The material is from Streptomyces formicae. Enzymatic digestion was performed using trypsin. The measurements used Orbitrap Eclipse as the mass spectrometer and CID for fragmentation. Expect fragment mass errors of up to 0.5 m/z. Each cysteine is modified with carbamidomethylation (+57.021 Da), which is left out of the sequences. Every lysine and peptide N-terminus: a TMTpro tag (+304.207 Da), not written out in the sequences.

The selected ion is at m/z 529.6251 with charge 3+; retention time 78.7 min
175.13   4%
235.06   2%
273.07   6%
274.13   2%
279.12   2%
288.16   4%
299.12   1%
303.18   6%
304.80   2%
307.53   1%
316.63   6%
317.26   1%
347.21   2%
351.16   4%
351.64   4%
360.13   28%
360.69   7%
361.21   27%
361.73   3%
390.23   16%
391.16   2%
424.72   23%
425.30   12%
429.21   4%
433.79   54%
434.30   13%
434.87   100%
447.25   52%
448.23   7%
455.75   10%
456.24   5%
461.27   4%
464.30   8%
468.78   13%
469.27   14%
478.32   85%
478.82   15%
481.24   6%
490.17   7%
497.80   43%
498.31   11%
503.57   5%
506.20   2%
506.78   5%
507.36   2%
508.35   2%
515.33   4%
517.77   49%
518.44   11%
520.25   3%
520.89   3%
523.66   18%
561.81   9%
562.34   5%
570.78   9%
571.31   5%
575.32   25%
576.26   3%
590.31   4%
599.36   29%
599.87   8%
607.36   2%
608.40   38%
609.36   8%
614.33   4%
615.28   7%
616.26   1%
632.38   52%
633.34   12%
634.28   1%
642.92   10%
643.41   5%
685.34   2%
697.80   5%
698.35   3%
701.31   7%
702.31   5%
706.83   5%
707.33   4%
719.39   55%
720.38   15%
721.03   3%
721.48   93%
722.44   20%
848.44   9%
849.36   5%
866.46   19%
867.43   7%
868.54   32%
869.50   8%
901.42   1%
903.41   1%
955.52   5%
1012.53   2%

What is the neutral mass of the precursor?
The value is 1585.853 Da, the product of (m/z − 1.00728) and 3.

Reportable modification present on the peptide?
None.

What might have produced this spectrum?
VGFLFSGQGSQR - 0.99

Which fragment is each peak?
175.13 y1; 303.18 y2; 360.13 y7²⁺; 390.23 y3; 391.16 y3 13C; 424.72 y8-H2O²⁺; 429.21 y4-H2O; 433.79 y8²⁺; 434.87 b5²⁺; 447.25 y4; 448.23 y4 13C; 461.27 b2; 469.27 b6-H2O²⁺; 478.32 b6²⁺; 497.80 b7-H2O²⁺; 506.78 b7²⁺; 523.66 precursor-H2O³⁺; 561.81 b8-H2O²⁺; 570.78 b8²⁺; 575.32 y5; 576.26 y5 13C; 599.36 b9²⁺; 608.40 b3; 609.36 b3 13C; 614.33 y6-H2O; 632.38 y6; 633.34 y6 13C; 642.92 b10²⁺; 701.31 y7-H2O; 719.39 y7; 720.38 y7 13C; 721.48 b4; 722.44 b4 13C; 848.44 y8-H2O; 866.46 y8; 867.43 y8 13C; 868.54 b5; 869.50 b5 13C; 955.52 b6; 1012.53 b7